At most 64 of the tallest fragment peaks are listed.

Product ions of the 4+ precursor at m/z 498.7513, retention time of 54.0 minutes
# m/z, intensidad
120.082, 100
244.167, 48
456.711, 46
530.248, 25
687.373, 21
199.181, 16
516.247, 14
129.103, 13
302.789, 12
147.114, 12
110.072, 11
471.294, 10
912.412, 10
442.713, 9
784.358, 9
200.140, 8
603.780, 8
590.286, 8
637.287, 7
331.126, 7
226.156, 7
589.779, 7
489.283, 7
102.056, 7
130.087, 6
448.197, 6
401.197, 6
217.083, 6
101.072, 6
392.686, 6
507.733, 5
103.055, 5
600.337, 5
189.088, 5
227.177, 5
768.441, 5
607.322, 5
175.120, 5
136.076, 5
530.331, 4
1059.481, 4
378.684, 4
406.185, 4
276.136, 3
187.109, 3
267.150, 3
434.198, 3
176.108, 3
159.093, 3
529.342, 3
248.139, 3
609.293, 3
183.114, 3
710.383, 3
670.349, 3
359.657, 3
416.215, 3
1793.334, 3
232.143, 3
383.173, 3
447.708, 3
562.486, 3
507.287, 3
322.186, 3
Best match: FTHNHFQFFVSENLPK, probability 0.99
Mods: none; Elemental formula: C95H130N24O24; Precursor error: +3.6 ppm; Cleavages seen: 10 of 15; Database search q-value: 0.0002; Residues the ladder does not order: F1-H5, N13-L14
Assignments: 101.072 -> immonium Q, 102.056 -> immonium E, 110.072 -> immonium H, 120.082 -> immonium F, 129.103 -> y1-H2O, 130.087 -> y1-NH3, 147.114 -> y1, 187.109 -> int. VS, 189.088 -> int. SE-CO, 217.083 -> int. SE, 226.156 -> y2-H2O, 244.167 -> y2, 248.139 -> int. FQ-CO, 276.136 -> int. FQ, 331.126 -> int. SEN, 392.686 -> b6²⁺, 447.708 -> b7-H2O²⁺, 448.197 -> b7-NH3²⁺, 456.711 -> b7²⁺, 471.294 -> y4, 530.248 -> b8²⁺, 600.337 -> y5, 603.780 -> b9²⁺, 609.293 -> a5, 637.287 -> b5, 670.349 -> y6-NH3, 687.373 -> y6, 784.358 -> b6, 912.412 -> b7, 1059.481 -> b8

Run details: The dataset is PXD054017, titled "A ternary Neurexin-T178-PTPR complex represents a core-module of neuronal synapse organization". The study's record names Mus musculus and Rattus norvegicus. Protein cleavage by trypsin. Fragmentation | HCD.